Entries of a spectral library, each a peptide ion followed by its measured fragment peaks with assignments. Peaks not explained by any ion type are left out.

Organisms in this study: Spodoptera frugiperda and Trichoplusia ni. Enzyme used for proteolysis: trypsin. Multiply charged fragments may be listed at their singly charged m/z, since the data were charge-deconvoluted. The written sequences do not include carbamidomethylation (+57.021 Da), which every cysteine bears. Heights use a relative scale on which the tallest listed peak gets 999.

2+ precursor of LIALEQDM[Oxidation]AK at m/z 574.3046
157.1340	67	internal IA-28
185.1289	66	internal IA
199.1809	652	a2
218.1504	15	y2
227.1758	312	b2
243.1343	16	internal LE
298.2130	171	b3
301.1876	22	y3-64
314.1719	16	internal ALE
365.1860	59	y3
416.2146	24	y4-64
480.2135	72	y4
544.2741	39	y5-64
590.2593	16	y5-18
591.2460	36	y5-17
608.2722	125	y5
673.3159	118	y6-64
719.3030	66	y6-18
737.3147	310	y6
786.4006	137	y7-64
850.3992	304	y7
857.4379	588	y8-64
903.4316	22	y8-18
904.4169	20	y8-17
921.4363	999	y8
970.5209	33	y9-64
1034.5192	64	y9
Estimated confidence: confident

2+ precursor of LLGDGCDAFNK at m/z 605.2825
129.1026	29	y1-18
147.1130	20	y1
171.1133	11	internal LG
199.1808	463	a2
227.1756	119	b2
244.1284	15	y2-17
261.1560	75	y2
284.1976	17	b3
286.1396	17	internal LGD
333.0874	19	internal DGC
404.1242	16	internal GCDA
408.2251	74	y3
479.2624	85	y4
594.2910	55	y5
754.3158	37	y6
811.3416	189	y7
926.3679	96	y8
965.3768	28	y9-18
966.3679	38	y9-17
983.3898	999	y9
1078.4607	25	y10-18
1096.4738	154	y10
Estimated confidence: confident